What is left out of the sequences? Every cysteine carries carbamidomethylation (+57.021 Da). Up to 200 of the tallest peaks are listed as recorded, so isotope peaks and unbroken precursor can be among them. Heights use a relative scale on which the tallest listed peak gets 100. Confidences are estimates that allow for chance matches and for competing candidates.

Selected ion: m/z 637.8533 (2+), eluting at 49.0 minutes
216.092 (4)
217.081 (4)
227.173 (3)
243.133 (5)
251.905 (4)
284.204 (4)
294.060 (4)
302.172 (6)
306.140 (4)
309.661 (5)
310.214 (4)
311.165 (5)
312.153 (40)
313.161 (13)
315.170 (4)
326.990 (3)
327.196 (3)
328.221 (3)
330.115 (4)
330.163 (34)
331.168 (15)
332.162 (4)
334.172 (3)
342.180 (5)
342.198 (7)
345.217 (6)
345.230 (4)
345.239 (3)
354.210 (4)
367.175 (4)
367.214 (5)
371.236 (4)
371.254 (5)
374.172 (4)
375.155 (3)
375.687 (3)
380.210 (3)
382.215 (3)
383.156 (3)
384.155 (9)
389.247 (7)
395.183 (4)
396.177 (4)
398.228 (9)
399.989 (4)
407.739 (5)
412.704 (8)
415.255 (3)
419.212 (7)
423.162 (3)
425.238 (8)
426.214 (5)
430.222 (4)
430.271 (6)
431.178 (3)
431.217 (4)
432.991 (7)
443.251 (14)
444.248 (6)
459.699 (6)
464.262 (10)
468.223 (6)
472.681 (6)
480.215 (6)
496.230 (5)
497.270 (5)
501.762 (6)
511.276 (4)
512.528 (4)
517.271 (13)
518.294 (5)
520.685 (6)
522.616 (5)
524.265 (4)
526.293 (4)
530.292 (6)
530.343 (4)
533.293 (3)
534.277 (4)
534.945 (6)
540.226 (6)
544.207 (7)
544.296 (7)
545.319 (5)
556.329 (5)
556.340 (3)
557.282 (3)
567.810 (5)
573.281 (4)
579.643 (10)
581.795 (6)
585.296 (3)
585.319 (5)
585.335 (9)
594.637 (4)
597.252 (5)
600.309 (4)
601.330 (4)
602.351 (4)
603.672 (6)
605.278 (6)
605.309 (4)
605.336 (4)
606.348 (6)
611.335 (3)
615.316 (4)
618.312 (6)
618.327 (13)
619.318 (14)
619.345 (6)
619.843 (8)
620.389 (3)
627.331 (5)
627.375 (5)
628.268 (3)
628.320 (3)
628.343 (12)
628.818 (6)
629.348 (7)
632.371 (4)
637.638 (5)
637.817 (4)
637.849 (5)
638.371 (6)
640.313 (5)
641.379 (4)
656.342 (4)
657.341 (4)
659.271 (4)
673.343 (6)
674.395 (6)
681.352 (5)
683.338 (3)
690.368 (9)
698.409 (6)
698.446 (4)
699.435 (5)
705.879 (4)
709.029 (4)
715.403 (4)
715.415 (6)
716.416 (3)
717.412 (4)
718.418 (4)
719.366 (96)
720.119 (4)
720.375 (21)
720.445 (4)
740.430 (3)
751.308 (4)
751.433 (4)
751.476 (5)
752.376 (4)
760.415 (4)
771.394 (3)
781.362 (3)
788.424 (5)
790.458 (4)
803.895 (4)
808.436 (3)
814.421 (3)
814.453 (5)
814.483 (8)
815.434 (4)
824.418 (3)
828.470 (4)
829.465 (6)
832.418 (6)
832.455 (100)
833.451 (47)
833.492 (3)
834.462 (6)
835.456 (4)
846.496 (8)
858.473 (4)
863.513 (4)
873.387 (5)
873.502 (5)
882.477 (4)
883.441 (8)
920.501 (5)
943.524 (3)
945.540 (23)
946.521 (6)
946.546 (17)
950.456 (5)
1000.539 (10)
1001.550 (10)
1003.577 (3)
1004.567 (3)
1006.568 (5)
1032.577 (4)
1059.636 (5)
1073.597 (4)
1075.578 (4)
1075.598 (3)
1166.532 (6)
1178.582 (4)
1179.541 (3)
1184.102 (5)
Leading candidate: DTLILTTGDIGR
Conf.: 99%
Bonds covered: 7 of 11
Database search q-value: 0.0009
Protein: Serine/threonine-protein kinase ATR (ATR, Q13535)
Position in protein: 867-878
Organism: Homo sapiens
Stretches of unproven order: D1-T2, G8-D9, I10-R12
Peak annotations:
345.230	y3
517.271	y5
618.327	y6
309.661	y6^2
719.366	y7
832.455	y8
945.540	y9
217.081	b2
330.163	b3
443.251	b4
556.329	b5
600.309	y6-18
814.453	y8-18
815.434	y8-17
464.262	y9-18^2
312.153	b3-18
425.238	b4-18
740.430	b7-18
302.172	a3
415.255	a4
637.849	precursor^2
310.214	TLI-18 internal
328.221	TLI internal
331.168	b3 M+1
720.375	y7 M+1
946.546	y9 M+1

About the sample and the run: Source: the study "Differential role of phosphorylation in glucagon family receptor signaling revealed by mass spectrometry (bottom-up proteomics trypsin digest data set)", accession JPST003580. Sample from Homo sapiens. The sample: strain: FreeStyle 293-F; material: cells; treatment: biotinylated GCGR agonist; dose: 1 µM; time: 10 min. Enzymatic digestion was performed using trypsin.